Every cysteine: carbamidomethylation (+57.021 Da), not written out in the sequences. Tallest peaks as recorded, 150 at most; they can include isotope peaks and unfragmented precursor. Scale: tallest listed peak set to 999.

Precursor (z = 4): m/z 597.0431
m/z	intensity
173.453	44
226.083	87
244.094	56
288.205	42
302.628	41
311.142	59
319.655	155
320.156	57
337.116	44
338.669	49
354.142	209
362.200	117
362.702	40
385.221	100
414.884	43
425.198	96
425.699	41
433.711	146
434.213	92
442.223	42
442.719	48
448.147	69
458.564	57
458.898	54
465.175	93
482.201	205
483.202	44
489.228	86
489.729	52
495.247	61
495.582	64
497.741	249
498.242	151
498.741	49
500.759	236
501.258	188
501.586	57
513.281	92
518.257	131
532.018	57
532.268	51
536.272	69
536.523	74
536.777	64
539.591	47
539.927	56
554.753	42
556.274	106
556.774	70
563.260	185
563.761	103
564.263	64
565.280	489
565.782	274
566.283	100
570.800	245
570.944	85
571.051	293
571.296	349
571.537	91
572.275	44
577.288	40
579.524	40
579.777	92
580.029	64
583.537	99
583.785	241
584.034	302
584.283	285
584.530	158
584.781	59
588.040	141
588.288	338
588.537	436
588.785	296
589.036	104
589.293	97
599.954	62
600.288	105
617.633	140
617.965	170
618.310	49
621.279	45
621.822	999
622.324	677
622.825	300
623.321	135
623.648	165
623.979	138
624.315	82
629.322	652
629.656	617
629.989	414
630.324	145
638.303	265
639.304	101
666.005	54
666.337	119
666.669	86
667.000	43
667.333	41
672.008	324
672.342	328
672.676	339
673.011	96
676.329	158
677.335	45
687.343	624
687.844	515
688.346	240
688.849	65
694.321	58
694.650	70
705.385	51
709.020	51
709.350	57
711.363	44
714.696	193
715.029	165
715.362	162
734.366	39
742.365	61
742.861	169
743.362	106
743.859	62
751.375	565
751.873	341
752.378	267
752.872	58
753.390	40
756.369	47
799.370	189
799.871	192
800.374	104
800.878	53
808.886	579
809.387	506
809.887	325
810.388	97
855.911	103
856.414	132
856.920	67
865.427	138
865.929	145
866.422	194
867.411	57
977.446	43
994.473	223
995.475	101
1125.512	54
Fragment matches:
y6	705.39
y9++	500.76
y10++	565.28
y11++	621.82
y11+++	414.88
y12++	687.34
y12+++	458.56
y13++	751.38
y14++	808.89
y14+++	539.59
y15++	865.43
y15+++	577.29
y16+++	629.32
y17+++	672.01
y18+++	714.70
y18++++	536.27
b2	244.09
b7++	442.72
y10-H2O++	556.27
y13-H2O++	742.37
y13-NH3++	742.86
b2-H2O	226.08
b3-H2O	354.14
b4-H2O	482.20
b5-H2O	638.30
b5-H2O++	319.66
b7-H2O	866.42
b7-H2O++	433.71
b8-H2O	994.47
b8-H2O++	497.74
b9-H2O	1125.51
b9-H2O++	563.26
internal RID	385.22
internal QRID	513.28
b5-H2O++ M+1	320.16
b7-H2O++ M+1	434.21
y12+++ M+1	458.90
b4-H2O M+1	483.20
b8-H2O++ M+1	498.24
b8-H2O++ M+2	498.74
y9++ M+1	501.26
y18++++ M+1	536.52
y18++++ M+2	536.78
y14+++ M+1	539.93
y10-H2O++ M+1	556.77
b9-H2O++ M+1	563.76
b9-H2O++ M+2	564.26
y10++ M+1	565.78
y10++ M+2	566.28
y11++ M+1	622.32
y11++ M+2	622.83
y11++ M+3	623.32
y16+++ M+1	629.66
y16+++ M+2	629.99
y16+++ M+3	630.32
b5-H2O M+1	639.30
y17+++ M+1	672.34
y17+++ M+2	672.68
y17+++ M+3	673.01
y12++ M+1	687.84
y12++ M+2	688.35
y12++ M+3	688.85
y18+++ M+1	715.03
y18+++ M+2	715.36
y13-NH3++ M+1	743.36
y13-NH3++ M+2	743.86
y13++ M+1	751.87
y13++ M+2	752.38
y14++ M+1	809.39
y14++ M+2	809.89
y14++ M+3	810.39
y15++ M+1	865.93
b8-H2O M+1	995.48
Best match: ENQQRIDQMLESHASTIQEK
Reliability: confident, 99%
Could also be: -
Modified residues: none; Molecular formula: C97H161N31O37S; Cleavages seen: 11 of 19; Source protein: RB1-inducible coiled-coil protein 1 (Rb1cc1, Q9ESK9); Position in protein: 1016-1035; Organism: Mus musculus; Neutral mass: 2384.143 Da; Residues the ladder does not order: E1-N2, S12-A14, S15-K20

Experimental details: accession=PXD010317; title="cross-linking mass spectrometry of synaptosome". The biological material was derived from Mus musculus. Sample conditions: run type: fraction series; strain: C57BL/6; material: cerebellum; extract: synaptosome fraction; treatment: DSSO cross-linking; fraction: SCX fraction 19. Proteins were digested with trypsin. Instrument: LTQ Orbitrap Elite; fragmentation: CID.